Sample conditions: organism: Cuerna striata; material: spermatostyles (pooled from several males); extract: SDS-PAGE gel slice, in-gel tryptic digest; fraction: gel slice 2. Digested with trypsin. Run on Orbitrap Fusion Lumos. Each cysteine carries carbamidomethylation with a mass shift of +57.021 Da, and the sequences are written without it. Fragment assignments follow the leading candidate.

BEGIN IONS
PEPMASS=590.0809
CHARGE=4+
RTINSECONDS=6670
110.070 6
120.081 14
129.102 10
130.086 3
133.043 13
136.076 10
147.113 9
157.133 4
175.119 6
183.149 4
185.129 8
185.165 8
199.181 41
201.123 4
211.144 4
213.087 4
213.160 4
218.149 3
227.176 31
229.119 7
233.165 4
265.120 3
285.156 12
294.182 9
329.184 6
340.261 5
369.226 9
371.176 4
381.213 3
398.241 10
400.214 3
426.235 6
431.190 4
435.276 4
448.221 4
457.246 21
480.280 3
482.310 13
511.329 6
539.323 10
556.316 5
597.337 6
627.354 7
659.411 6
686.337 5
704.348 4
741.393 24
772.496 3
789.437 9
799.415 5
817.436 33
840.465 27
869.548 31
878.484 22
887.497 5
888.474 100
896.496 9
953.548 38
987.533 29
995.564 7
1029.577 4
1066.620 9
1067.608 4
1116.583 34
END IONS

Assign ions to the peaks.
  110.070 immonium H
  129.102 y1-H2O
  130.086 y1-NH3
  133.043 immonium C(cam)
  147.113 y1
  201.123 y2-NH3
  218.149 y2
  329.184 internal LTN
  371.176 internal LCP
  400.214 b8-H2O²⁺
  426.235 internal PLTN
  435.276 y8²⁺
  539.323 internal PLTNL
  659.411 y6
  686.337 b7-H2O
  704.348 b7
  772.496 y7
  789.437 a8
  799.415 b8-H2O
  817.436 b8
  869.548 y8
  888.474 b9
  987.533 b10
  1029.577 y9
  1116.583 b11

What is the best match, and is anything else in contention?
1) AHVHASTLAVEVLCPLTNLLAK: confident, 99%